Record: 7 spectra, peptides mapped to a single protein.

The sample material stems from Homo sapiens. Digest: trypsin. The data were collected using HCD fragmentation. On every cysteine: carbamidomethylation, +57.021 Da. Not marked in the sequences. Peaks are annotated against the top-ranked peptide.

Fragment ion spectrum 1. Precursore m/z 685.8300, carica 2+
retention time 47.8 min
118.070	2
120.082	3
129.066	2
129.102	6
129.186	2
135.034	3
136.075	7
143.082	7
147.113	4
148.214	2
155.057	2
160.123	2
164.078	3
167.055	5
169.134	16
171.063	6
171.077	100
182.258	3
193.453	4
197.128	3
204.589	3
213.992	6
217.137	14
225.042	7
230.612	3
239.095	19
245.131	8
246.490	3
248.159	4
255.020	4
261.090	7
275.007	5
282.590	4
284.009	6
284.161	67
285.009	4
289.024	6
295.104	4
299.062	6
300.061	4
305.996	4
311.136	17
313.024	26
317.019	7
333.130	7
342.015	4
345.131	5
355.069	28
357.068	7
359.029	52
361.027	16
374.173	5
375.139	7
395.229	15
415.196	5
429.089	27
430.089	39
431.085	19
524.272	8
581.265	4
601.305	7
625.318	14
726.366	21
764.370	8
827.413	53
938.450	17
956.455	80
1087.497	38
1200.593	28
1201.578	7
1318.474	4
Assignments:
b1	171.077
y8	956.455
b2	284.161
y7	827.413
y9	1087.497
y6	726.366
y8-H2O	938.450
y3	395.229
int(LM-CO)	217.137
y5	625.318
y4	524.272
int(LM)	245.131
a1	143.082
int(ME)	261.090
y1-H2O	129.102
int(LME)	374.173
b3	415.196
y1	147.113
y2	248.159
imm F	120.082
Plausible peptides:
* [Acetyl]-QLMETTTEFTK [99%]

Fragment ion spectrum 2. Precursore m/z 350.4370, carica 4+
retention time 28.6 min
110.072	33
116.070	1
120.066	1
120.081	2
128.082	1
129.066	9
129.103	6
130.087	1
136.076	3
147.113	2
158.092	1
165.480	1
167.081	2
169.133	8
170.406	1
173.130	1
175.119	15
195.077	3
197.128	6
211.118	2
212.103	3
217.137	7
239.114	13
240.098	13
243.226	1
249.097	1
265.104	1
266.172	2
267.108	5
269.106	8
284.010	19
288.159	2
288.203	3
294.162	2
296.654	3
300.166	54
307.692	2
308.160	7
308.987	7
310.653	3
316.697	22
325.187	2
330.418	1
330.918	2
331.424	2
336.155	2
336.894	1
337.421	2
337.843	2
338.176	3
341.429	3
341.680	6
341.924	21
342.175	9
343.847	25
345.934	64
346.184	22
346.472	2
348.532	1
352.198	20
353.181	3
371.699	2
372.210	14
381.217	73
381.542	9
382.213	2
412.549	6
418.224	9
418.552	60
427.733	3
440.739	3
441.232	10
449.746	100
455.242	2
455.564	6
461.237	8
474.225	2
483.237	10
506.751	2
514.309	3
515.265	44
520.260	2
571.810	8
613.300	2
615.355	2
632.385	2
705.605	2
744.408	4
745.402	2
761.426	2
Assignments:
y7²⁺	449.746
y6²⁺	381.217
parent-H2O⁴⁺	345.934
y7³⁺	300.166
y8²⁺	515.265
imm H	110.072
y8³⁺	343.847
y5²⁺	316.697
parent-NH3⁴⁺	346.184
b3-H2O	352.198
y1	175.119
y6-H2O²⁺	372.210
b2-H2O	239.114
b2-NH3	240.098
b4-H2O	483.237
y7-NH3²⁺	441.232
y9³⁺	381.542
int(MH)	269.106
y9²⁺	571.810
int(HE)	267.108
y7-H2O²⁺	440.739
y2	288.203
b5-H2O²⁺	310.653
b3-NH3	353.181
y4-NH3	514.309
y5-NH3	615.355
y5	632.385
y8-NH3²⁺	506.751
y4²⁺	266.172
y6	761.426
y5-H2O²⁺	307.692
int(HE-H2O)	249.097
y1-NH3	158.092
Plausible peptides:
* QQLMHETSRIR [99%]

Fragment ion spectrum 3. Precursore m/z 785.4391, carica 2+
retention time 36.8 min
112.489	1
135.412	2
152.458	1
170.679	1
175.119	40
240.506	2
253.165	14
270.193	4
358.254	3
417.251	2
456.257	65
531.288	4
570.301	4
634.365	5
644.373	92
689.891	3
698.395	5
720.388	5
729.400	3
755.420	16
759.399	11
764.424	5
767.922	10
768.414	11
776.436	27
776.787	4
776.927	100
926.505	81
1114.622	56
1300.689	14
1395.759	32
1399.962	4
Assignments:
parent-NH3²⁺	776.927
y5	644.373
b8	926.505
b4	456.257
y9	1114.622
y1	175.119
b12	1395.759
parent-H2O²⁺	776.436
y11	1300.689
b2-NH3	253.165
y6	759.399
y12-NH3²⁺	720.388
b6	698.395
b2	270.193
b5	570.301
y4	531.288
Plausible peptides:
* IRADNKLDINLER [99%]

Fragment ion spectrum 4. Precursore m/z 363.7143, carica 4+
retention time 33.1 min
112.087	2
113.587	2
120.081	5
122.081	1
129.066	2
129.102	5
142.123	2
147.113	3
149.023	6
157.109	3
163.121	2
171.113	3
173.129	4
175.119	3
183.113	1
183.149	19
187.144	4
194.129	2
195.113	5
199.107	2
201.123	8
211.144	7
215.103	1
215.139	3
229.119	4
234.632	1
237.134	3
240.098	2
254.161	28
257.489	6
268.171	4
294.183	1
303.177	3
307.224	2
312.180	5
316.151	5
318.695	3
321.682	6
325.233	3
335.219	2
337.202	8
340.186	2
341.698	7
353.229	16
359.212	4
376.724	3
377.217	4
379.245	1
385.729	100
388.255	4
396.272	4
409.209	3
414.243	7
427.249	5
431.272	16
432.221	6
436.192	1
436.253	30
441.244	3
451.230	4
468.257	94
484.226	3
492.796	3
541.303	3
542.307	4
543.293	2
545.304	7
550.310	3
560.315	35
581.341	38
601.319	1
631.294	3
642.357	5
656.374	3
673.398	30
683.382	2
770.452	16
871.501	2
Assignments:
y6²⁺	385.729
b4	468.257
b5	581.341
y4	560.315
y5	673.398
y7²⁺	436.253
b2	254.161
int(PL-CO)	183.149
b3	353.229
y6	770.452
y3	431.272
int(DI-CO)	201.123
y5²⁺	337.202
y3-NH3	414.243
b6²⁺	341.698
int(PL)	211.144
y6³⁺	257.489
y7-H2O²⁺	427.249
y1-H2O	129.102
parent-H2O⁴⁺	359.212
int(IT-CO)	187.144
y4-H2O	542.307
y6-NH3²⁺	377.217
b4-NH3	451.230
int(DI)	229.119
int(IT)	215.139
int(TP-CO)	171.113
y9-H2O²⁺	541.303
y1	147.113
a3	325.233
y5-NH3	656.374
b2-NH3	237.134
y8²⁺	492.796
y6-H2O²⁺	376.724
y9²⁺	550.310
b3-H2O	335.219
int(PLE)	340.186
y7	871.501
y4-NH3	543.293
imm R-NH3	112.087
int(TP)	199.107
b4²⁺	234.632
int(VD)	215.103
Plausible peptides:
* RPVDITPLEQRK [99%]

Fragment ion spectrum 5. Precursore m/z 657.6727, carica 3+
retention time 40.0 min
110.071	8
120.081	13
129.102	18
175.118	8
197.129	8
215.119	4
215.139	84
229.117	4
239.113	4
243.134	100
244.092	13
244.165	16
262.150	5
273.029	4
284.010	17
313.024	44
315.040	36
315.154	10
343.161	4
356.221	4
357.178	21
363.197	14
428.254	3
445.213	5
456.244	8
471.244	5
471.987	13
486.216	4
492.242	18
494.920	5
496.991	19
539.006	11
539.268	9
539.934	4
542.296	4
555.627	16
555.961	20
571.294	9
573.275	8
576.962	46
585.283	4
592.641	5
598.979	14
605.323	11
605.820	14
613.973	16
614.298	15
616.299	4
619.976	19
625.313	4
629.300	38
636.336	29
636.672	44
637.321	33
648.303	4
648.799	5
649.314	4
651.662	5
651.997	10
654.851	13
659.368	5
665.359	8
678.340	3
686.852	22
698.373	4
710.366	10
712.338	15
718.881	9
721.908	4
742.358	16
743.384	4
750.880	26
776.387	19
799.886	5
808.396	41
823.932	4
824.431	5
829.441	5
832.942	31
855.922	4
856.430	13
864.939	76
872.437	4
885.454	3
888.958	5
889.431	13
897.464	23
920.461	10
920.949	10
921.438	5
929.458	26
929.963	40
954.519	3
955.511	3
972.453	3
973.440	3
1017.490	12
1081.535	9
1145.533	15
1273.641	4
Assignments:
b2	243.134
a2	215.139
y14²⁺	864.939
y14³⁺	576.962
parent-CH4SO³⁺ isotope	636.672
y13²⁺	808.396
y15²⁺ isotope	929.963
y5	629.300
y10²⁺	637.321
y14-CH4SO²⁺	832.942
parent-CH4SO³⁺	636.336
y15²⁺	929.458
y12²⁺	750.880
y15-CH4SO²⁺	897.464
y11²⁺	686.852
int(LDQ)	357.178
y15³⁺	619.976
y4	492.242
y12-NH3²⁺	742.358
y9	1145.533
y6-CH4SO	712.338
y3	363.197
y10-CH4SO²⁺ isotope	605.820
y14-NH3²⁺	856.430
y11-CH4SO²⁺	654.851
y7	889.431
int(DQ)	244.092
y8	1017.490
y10-CH4SO²⁺	605.323
parent-NH3³⁺	651.997
y15-NH3²⁺	920.949
y5²⁺	315.154
y15-H2O²⁺	920.461
y13³⁺	539.268
y9-CH4SO	1081.535
y12-CH4SO²⁺	718.881
imm H	110.071
y9²⁺	573.275
int(LDQV)	456.244
y1	175.118
y7²⁺	445.213
parent-H2O³⁺	651.662
y13-NH3²⁺	799.886
b4	471.244
y2	262.150
y14-H2O²⁺	855.922
int(LD)	229.117
int(DQV)	343.161
int(ELDQ)	486.216
y10	1273.641
b6	698.373
b3	356.221
y11-NH3²⁺	678.340
b8	954.519
Plausible peptides:
* IELDQVKQQLM[Oxidation]HETSR [99%]

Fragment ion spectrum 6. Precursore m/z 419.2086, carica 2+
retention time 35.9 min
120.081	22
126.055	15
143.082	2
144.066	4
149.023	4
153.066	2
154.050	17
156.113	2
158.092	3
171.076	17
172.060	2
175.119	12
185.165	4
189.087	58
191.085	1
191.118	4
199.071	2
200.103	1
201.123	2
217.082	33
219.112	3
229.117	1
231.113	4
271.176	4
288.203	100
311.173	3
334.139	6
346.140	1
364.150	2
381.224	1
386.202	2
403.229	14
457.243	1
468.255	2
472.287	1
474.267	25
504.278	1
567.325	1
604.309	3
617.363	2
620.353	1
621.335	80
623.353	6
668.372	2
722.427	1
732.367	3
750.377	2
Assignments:
y2	288.203
y5	621.335
a2	189.087
b2	217.082
y4	474.267
imm F	120.081
y3	403.229
y1	175.119
int(FAN[Deamidated])	334.139
y2-NH3	271.176
int(FA-CO)	191.118
y6-H2O	732.367
y5-NH3	604.309
int(FA)	219.112
y5²⁺	311.173
y1-NH3	158.092
y6	750.377
y3-NH3	386.202
b3	364.150
int(N[Deamidated]L-CO)	201.123
b2-H2O	199.071
b3-H2O	346.140
y4-NH3	457.243
int(N[Deamidated]L)	229.117
Plausible peptides:
* SEFAN[Deamidated]LR [99%]

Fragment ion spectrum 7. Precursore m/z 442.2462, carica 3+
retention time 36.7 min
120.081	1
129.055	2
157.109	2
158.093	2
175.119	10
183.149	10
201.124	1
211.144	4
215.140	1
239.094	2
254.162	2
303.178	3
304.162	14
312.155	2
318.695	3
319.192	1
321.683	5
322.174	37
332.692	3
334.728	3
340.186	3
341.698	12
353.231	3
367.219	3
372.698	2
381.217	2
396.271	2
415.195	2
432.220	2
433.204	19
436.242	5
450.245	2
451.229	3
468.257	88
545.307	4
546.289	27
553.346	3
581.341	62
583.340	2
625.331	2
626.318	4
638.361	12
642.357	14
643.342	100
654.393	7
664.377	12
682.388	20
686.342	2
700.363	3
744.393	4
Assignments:
y5	643.342
b4	468.257
b5	581.341
y5²⁺	322.174
y4	546.289
b6	682.388
y3	433.204
y2	304.162
b6²⁺	341.698
b6-H2O	664.377
int(PL-CO)	183.149
y1	175.119
a6	654.393
parent-H2O³⁺	436.242
y5-NH3	626.318
int(PL)	211.144
y6	744.393
a5	553.346
b6-H2O²⁺	332.692
b4-NH3	451.229
int(PLE)	340.186
b3	353.231
b2	254.162
y5-H2O	625.331
b4-H2O	450.245
int(PVD)	312.155
y1-H2O	157.109
y1-NH3	158.093
y3-H2O	415.195
y6²⁺	372.698
b7-H2O²⁺	381.217
int(IT)	215.140
Plausible peptides:
* RPVDITPLEQ[Deamidated]R [99%]

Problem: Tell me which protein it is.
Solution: Coiled-coil domain-containing protein 90B, mitochondrial (CCDC90B, Q9GZT6).

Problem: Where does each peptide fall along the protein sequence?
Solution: RPVDITPLEQR (47-57), RPVDITPLEQRK (47-58), SEFANLR (132-138), IELDQVKQQLMHETSR (146-161), QQLMHETSRIR (153-163), IRADNKLDINLER (162-174), QLMETTTEFTK (187-197).

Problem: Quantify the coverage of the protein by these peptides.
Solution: Covered: 59 of 254 residues = 23%.